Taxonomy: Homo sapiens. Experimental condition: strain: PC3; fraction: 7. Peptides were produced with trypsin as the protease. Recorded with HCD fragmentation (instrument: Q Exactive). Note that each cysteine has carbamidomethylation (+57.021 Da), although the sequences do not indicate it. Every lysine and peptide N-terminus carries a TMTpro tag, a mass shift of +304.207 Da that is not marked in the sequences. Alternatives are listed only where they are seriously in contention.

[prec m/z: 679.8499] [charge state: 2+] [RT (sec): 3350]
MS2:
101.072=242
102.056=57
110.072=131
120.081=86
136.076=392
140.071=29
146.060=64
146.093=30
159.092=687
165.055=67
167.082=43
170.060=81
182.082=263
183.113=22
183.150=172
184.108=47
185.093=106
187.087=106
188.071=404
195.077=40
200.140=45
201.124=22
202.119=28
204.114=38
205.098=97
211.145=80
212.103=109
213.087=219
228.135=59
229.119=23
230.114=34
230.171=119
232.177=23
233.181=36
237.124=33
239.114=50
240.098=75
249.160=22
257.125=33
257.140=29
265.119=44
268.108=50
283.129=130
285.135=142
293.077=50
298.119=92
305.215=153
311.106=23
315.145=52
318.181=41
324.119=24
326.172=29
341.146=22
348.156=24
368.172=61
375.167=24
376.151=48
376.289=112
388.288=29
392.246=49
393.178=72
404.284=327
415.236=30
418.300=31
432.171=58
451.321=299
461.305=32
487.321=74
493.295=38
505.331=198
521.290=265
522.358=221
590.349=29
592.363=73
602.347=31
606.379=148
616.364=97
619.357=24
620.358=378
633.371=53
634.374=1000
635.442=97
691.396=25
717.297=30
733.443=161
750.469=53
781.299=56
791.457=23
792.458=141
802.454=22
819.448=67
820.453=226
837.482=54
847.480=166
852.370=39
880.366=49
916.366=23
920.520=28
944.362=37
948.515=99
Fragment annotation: 101.07 = imm Q | 102.06 = imm E | 136.08 = imm Y | 159.09 = imm W | 182.08 = y1 | 265.12 = y2-18 | 283.13 = y2 | 305.22 = tag ion | 376.29 = a1 | 393.18 = y3-18 | 404.28 = b1 | 487.32 = b2-18 | 505.33 = b2 | 606.38 = a3 | 616.36 = b3-18 | 634.37 = b3 | 792.46 = a4 | 820.45 = b4 | 920.52 = a5 | 948.52 = b5
Proposed peptide: VTEWQQTY, probability 99%
Modifications: only the fixed ones
Chemical formula: C56[13C]7H92N12[15N]2O19
Precursor error: +1.0 ppm
Matched intensity: 44%
Bond coverage: 7 of 7
Protein: Junction plakoglobin (JUP, P14923)
Residues: 13-20
Peptide ends: one end was not made by the enzyme